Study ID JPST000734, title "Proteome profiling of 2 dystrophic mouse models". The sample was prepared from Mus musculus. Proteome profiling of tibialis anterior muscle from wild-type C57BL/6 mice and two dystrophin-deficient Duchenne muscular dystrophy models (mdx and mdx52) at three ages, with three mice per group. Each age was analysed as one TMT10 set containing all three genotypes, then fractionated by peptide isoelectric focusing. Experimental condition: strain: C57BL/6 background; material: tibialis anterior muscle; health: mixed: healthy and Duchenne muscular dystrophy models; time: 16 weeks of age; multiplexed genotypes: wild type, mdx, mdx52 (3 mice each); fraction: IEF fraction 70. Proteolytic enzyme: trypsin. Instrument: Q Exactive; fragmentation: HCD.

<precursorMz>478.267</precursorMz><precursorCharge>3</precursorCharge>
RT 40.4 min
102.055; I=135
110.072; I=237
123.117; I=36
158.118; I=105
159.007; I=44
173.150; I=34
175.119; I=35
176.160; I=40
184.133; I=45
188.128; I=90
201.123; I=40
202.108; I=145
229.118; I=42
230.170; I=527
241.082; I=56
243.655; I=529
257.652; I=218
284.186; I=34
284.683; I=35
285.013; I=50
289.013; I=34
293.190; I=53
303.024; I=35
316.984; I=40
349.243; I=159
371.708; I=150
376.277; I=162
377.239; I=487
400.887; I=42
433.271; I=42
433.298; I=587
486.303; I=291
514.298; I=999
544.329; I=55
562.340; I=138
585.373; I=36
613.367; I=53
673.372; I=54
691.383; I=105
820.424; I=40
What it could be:
- (tmt)-FHVEEEGK(tmt) (prob. 99%)
Monoisotopic mass: 1431.7764 Da; Intensity explained: 75%; Measured neutral mass: 1431.779 Da; Order not fixed by the main ion series: none
Labelled peaks: 376.277 y_1, 433.298 y_2, 562.340 y_3, 691.383 y_4, 820.424 y_5, 377.239 b_1, 514.298 b_2, 257.652 b_2^2+, 613.367 b_3, 371.708 b_4^2+, 544.329 y_3-H2O, 673.372 y_4-H2O, 349.243 a_1, 486.303 a_2, 585.373 a_3, 201.123 int(VE-CO), 229.118 int(VE), 102.055 E immonium, 110.072 H immonium, 230.170 intact tag